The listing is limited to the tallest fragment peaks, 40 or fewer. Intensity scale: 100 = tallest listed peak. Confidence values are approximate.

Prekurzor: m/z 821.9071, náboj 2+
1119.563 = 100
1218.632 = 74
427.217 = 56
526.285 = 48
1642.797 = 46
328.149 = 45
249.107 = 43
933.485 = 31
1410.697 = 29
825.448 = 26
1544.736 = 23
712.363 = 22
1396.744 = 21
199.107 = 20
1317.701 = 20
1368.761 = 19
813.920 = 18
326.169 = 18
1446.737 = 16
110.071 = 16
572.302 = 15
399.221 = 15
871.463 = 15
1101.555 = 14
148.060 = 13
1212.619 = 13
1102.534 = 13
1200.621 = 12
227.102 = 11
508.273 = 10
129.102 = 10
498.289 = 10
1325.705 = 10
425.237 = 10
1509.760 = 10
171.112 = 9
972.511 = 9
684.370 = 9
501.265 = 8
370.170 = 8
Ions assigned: 110.071 = imm. H, 370.170 = y3+, 1102.534 = y11+, 1410.697 = b14+, 1509.760 = b15+, 1642.797 = p+
Best match: VPGTWSSSASSILHVD 90%
PTMs: none; Error: -0.1 ppm; Intensity explained: 13%; Bonds covered: 4 of 15; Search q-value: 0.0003; Protein: Nucleoporin 210 (NUP210, F1MPW7); Position in protein: 1506-1521; Taxon: Bos taurus; Precursor neutral mass: 1641.800 Da

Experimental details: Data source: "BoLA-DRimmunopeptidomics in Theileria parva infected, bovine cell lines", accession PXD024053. The sample under study is from Bos taurus. Enzyme: none (no digestion step).